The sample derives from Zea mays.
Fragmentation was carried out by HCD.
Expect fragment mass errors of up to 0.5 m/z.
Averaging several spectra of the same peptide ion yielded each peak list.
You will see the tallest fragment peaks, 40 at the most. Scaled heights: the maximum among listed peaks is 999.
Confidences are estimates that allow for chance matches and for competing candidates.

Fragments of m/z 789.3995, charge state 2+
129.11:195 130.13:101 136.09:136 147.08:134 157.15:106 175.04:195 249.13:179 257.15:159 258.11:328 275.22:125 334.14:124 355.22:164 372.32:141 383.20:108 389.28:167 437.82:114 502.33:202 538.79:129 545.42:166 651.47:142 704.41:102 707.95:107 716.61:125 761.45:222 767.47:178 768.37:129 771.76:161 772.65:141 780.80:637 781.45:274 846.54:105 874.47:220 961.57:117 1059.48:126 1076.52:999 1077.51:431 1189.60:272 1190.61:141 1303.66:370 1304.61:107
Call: RPEGSSFLSDLNQK 99%
Mods: none; Chemical formula: C67H108N20O24; Calculated monoisotopic mass: 1576.7845 Da; Explained intensity: 70%; Cleavages seen: 8 of 13; Stretches of unproven order: R1-E3, G4-F7
Peak assignments:
129.11 195 a1 or y1-H2O
130.13 101 unassigned
136.09 136 unassigned
147.08 134 y1
157.15 106 unassigned
175.04 195 unassigned
249.13 179 unassigned
257.15 159 y2-H2O
258.11 328 y2-NH3
275.22 125 y2
334.14 124 unassigned
355.22 164 a3
372.32 141 unassigned
383.20 108 b3
389.28 167 y3
437.82 114 b8²⁺
502.33 202 y4
538.79 129 b10²⁺
545.42 166 unassigned
651.47 142 unassigned
704.41 102 y6
707.95 107 unassigned
716.61 125 b13²⁺
761.45 222 b7
767.47 178 unassigned
768.37 129 unassigned
771.76 161 unassigned
772.65 141 unassigned
780.80 637 p-H2O²⁺
781.45 274 unassigned
846.54 105 unassigned
874.47 220 b8
961.57 117 b9
1059.48 126 b10-NH3
1076.52 999 b10
1077.51 431 b10 M+1
1189.60 272 b11
1190.61 141 b11 M+1
1303.66 370 b12
1304.61 107 b12 M+1